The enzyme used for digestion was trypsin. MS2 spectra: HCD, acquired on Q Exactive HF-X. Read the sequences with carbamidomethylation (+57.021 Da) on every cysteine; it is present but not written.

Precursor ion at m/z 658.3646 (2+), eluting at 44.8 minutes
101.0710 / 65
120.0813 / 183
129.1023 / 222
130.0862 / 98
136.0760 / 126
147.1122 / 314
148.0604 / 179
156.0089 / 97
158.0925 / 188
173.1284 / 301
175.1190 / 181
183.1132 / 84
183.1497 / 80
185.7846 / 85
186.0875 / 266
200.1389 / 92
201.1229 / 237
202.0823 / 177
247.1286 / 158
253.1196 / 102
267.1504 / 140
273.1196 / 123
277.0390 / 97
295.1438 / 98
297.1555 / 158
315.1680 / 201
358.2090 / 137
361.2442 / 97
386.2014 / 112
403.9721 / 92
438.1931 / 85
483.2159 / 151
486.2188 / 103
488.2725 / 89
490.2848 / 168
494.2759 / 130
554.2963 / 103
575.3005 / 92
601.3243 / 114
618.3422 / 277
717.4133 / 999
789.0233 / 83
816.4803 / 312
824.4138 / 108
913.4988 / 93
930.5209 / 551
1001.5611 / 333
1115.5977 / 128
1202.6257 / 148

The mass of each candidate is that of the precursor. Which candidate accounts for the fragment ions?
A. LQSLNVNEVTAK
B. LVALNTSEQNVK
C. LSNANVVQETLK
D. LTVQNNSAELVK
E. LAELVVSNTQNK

Option C.

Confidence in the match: 0.99
Peaks accounted for: 101.0710 immonium Q, 129.1023 y1-H2O, 130.0862 y1-NH3, 147.1122 y1, 158.0925 internal NA-CO, 173.1284 a2, 183.1132 b2-H2O, 186.0875 internal NA, 201.1229 b2, 202.0823 internal SN, 273.1196 internal SNA, 297.1555 b3-H2O, 315.1680 b3, 358.2090 a4, 361.2442 y3, 386.2014 b4, 483.2159 b5-NH3, 490.2848 y4, 601.3243 y5-NH3, 618.3422 y5, 717.4133 y6, 816.4803 y7, 913.4988 y8-NH3, 930.5209 y8, 1001.5611 y9, 1115.5977 y10, 1202.6257 y11